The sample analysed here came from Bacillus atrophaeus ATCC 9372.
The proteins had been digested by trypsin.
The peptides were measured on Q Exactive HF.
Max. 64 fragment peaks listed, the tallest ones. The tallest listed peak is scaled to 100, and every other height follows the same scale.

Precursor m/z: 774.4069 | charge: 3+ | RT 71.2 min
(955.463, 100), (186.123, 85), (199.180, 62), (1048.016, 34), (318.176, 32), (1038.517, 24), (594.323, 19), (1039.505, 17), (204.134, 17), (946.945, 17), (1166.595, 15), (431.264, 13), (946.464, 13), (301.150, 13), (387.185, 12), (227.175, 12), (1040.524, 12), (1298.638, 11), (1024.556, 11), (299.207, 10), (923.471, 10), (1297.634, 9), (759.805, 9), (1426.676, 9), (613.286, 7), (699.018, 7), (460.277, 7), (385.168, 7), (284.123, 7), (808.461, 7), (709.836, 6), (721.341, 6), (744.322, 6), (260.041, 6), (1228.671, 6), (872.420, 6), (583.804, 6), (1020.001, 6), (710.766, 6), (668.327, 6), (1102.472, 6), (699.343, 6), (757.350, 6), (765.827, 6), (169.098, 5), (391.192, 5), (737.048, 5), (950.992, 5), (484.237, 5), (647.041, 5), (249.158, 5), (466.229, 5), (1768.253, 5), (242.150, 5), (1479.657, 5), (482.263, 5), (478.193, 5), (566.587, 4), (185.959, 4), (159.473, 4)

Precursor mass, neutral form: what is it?
Multiplying (m/z − 1.00728) by 3 gives a neutral mass of 2320.199 Da.

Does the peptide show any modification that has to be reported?
No modifications to list.

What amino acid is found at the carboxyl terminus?
Lysine, written K.

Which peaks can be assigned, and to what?
204.13 = y2 | 318.18 = y3 | 431.26 = y4 | 594.32 = y5 | 808.46 = y7 | 923.47 = y8 | 1038.52 = y9 | 1166.60 = y10 | 583.80 = y10^2 | 1297.63 = y11 | 1426.68 = y12 | 955.46 = y17^2 | 1048.02 = y19^2 | 699.02 = y19^3 | 227.18 = b2 | 1024.56 = b10 | 186.12 = y2-18 | 301.15 = y3-17 | 946.46 = y17-18^2 | 946.95 = y17-17^2 | 1039.51 = y19-17^2 | 199.18 = a2 | 284.12 = int(PGE) | 299.21 = int(IGK) | 385.17 = int(PGET) | 387.19 = int(GETV) | 484.24 = int(PGETV) | 1298.64 = y11 M+1

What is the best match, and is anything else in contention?
LIGKPGETVEMKDDTLYINGK - 0.99